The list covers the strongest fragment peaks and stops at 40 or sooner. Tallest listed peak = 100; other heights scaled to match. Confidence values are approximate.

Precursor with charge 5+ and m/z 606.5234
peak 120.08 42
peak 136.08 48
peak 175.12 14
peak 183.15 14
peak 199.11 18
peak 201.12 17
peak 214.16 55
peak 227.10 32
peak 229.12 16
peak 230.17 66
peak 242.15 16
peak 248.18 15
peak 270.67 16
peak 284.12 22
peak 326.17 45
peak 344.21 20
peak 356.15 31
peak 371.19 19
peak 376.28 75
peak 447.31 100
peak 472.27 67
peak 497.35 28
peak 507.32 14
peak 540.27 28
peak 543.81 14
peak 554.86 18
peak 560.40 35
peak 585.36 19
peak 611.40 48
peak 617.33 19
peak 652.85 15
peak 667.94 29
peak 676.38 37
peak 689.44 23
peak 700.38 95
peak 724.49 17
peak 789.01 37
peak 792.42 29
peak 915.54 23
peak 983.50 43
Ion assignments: 447.31: y2, 700.38: b4, 376.28: y1, 472.27: b2, 230.17: tag ion, 214.16: internal QI-CO, 136.08: Imm-Y, 326.17: internal IDP, 983.50: b7, 560.40: y3, 227.10: internal EP, 356.15: internal PEE, 540.27: internal PLDVD, 915.54: y6, 689.44: y4, 284.12: internal PGE, 344.21: b1, 585.36: b3, 199.11: internal EP-CO, 201.12: internal LS, 229.12: internal ID, 242.15: internal QI
First choice: (+229.16)-NQIDPGEPLDVDIYDLSPEELAK(+229.16)
Chance of being right: 90%
PTMs: a TMT 6/10/11-plex tag on the N-terminus and a TMT 6/10/11-plex tag on K23
Chemical formula: C129[13C]8H216N28[15N]2O46
Monoisotopic mass: 3027.5694 Da
Precursor error: +3.7 ppm
Backbone bonds with an ion: 10 of 22
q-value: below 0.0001
Protein match: Glutamine synthetase (Synpcc7942_2156, Q31L83)
Position in protein: 388-410
Protein's organism: Synechococcus elongatus
Residues the ladder does not order: P5-E7, P8-S17, P18-E19

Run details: Taxonomy: Synechococcus elongatus PCC 7942 = FACHB-805. Recorded for this sample: strain: PCC 7942; method: TMT labelling, nanoLC-MS/MS Q Exactive HF-X, HCD DDA; mixed conditions: uninduced, 2 h induced, 4 h induced degron system (3 replicates each). The enzyme used for digestion was trypsin.